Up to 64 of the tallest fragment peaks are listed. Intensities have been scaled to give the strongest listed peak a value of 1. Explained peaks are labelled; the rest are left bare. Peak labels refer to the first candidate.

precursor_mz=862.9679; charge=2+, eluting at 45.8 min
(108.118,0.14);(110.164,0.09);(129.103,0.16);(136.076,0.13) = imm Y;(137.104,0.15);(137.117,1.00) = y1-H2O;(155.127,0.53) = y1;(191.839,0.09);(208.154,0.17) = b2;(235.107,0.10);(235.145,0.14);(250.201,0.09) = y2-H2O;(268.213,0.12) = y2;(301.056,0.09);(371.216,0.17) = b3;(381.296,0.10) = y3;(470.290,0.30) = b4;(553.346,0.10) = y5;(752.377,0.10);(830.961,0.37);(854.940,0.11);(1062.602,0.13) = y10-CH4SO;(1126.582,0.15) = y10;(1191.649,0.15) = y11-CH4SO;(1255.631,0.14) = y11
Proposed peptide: K(+8)AYVEANQM(ox)LGDLIK(+8) (confidence 0.99)
Calculated monoisotopic mass: 1723.9150 Da | Error: +3.6 ppm | Matched intensity: 68% | Backbone bonds with an ion: 8 of 14 | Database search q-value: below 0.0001

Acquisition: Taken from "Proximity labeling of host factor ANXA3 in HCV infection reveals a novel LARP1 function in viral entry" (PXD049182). The digestion used trypsin. Instrument: Q Exactive; fragmentation: HCD.